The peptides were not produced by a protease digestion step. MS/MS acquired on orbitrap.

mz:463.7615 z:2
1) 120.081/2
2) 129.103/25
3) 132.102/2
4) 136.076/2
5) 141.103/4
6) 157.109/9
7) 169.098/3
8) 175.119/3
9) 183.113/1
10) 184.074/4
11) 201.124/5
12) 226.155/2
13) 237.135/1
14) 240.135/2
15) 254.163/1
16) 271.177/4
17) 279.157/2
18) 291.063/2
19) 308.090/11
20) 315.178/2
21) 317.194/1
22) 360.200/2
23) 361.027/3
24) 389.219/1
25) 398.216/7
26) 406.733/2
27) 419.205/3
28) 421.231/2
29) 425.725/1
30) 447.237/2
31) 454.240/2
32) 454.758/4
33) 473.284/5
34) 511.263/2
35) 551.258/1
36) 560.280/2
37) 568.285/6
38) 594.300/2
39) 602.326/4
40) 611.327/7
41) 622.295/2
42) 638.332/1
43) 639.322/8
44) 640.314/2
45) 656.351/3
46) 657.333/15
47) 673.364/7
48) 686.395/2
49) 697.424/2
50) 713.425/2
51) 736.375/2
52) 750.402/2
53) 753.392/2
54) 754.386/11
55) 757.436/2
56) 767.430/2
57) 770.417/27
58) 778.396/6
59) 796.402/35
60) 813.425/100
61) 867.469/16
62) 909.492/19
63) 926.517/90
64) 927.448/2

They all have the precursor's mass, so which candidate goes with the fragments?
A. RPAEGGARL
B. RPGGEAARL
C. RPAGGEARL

RPAEGGARL, labeled A. Series b and y, matched ions: 11 for A, 7 for B and 8 for C.

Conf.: near certain, 99%
Fragment annotation: y1 = 132.102 | b2-NH3 = 237.135 | b2 = 254.163 | y2-NH3 = 271.177 | b8++ = 398.216 | b4 = 454.240 | p-H2O++ = 454.758 | y5 = 473.284 | b5 = 511.263 | b6-NH3 = 551.258 | b6 = 568.285 | y6 = 602.326 | a7 = 611.327 | b7-NH3 = 622.295 | b7 = 639.322 | y7 = 673.364 | y8-NH3 = 753.392 | y8 = 770.417 | b8-NH3 = 778.396 | p = 926.517